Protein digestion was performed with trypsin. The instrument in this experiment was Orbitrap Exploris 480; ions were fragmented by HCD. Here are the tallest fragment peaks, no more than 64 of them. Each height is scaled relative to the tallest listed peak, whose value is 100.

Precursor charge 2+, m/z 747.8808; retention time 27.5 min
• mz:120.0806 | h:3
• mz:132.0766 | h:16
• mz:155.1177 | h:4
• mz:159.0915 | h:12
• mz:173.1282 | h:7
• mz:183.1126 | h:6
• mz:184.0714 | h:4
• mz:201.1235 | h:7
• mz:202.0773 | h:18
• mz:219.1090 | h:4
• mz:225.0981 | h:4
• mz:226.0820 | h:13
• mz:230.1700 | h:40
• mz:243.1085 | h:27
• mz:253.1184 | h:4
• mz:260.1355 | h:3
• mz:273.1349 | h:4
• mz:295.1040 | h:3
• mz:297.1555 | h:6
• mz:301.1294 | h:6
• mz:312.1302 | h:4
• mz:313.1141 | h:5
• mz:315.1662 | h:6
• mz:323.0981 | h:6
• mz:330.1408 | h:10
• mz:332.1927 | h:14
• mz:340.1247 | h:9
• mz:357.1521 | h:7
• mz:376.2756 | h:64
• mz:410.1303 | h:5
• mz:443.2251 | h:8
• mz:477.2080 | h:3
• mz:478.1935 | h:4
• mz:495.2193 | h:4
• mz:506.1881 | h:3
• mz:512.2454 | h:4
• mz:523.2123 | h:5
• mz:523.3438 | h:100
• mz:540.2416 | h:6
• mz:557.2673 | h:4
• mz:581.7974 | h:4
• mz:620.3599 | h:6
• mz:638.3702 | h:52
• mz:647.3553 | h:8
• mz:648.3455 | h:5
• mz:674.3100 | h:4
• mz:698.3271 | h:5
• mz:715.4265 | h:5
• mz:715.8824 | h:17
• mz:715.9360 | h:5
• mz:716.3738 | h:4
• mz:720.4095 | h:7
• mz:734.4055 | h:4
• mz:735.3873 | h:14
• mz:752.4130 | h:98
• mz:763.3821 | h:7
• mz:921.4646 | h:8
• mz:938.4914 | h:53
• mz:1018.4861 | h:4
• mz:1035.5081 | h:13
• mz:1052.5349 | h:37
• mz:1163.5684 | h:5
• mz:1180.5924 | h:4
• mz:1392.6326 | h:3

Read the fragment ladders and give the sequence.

Charge 2+ and m/z 747.8808 put the neutral mass of the precursor at 1493.747 Da.

y ladder, starting at 19.018 for water plus a proton, read from the C-terminus:
y1 376.2756: +357.2578 = K(+229.16)
y2 523.3438: +147.0682 = F
y3 638.3702: +115.0264 = D
y4 752.4130: +114.0428 = N
y5 938.4914: +186.0784 = W
y6 1052.5349: +114.0435 = N
y7 1180.5924: +128.0575 = Q
From the last y ion to the whole peptide (MH+): 314.16 = residues not identified by this step

b ions: N-terminus first, starting mass one proton (1.007):
b2 201.1235: +200.1162 = a gap (could be L/I + S, or T + V, in either order)
b3 315.1662: +114.0427 = N
b4 443.2251: +128.0589 = Q
b5 557.2673: +114.0422 = N

Reading, N- to C-terminus: [gap 200.1162]NQNWNDFK[TMT6plex] (unresolved stretches are given as masses).

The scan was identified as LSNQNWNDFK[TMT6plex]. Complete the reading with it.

Gap 200.1162 -> LS (200.116)
Calculated mass 1493.747 Da; observed 1493.747 Da.

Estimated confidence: confident, 99%
Ion assignments: y1 376.28, y2 523.34, y3 638.37, y4 752.41, y5 938.49, y6 1052.53, y7 1180.59, b2 201.12, b3 315.17, b4 443.23, b5 557.27, y3-H2O 620.36, y4-H2O 734.41, y4-NH3 735.39, y5-NH3 921.46, y6-NH3 1035.51, y7-NH3 1163.57, y7-H2O²⁺ 581.80, b2-H2O 183.11, b3-H2O 297.16, b5-NH3 540.24, a2 173.13, internal NQ 243.11, internal NW-CO 273.13, internal NW 301.13, internal SNQ-H2O 312.13, internal SNQ 330.14, internal NQN 357.15, imm. F 120.08, imm. W 159.09, tag ion 230.17